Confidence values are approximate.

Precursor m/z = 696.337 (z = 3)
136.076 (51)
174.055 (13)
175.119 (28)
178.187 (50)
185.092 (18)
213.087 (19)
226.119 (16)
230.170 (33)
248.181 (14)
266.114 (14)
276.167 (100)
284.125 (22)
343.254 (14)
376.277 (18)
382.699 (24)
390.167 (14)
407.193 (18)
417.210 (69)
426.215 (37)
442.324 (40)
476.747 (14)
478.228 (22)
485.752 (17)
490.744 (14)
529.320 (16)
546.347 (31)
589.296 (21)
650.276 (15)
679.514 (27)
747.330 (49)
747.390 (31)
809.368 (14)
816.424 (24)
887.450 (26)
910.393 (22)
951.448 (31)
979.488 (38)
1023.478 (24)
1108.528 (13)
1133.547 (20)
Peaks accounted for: imm. Y = 136.08, y1 = 175.12, cleaved tag = 230.17, y2 = 276.17, y4 = 478.23, b3 = 529.32, y6 = 650.28, y7 = 747.33, b4 = 747.39, b6-64 = 887.45, y8 = 910.39, b6 = 951.45, y9 = 1023.48
Ranked matches: {"[TMT6plex]-GLEW[Dioxidation]M[Oxidation]GIIYPGDSDTR": 0.90}
PTMs: a TMT 6/10/11-plex tag on the N-terminus, dioxidation on W4 and oxidation on M5 | Monoisotopic mass: 2085.9880 Da | Share of listed intensity explained: 41% | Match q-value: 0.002 | Protein's organism: Homo sapiens | Neutral mass: 2085.989 Da

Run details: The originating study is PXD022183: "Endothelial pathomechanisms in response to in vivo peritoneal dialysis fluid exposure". The sample was taken from Homo sapiens. The digest was prepared with trypsin. Instrument: Q Exactive; fragmentation: HCD.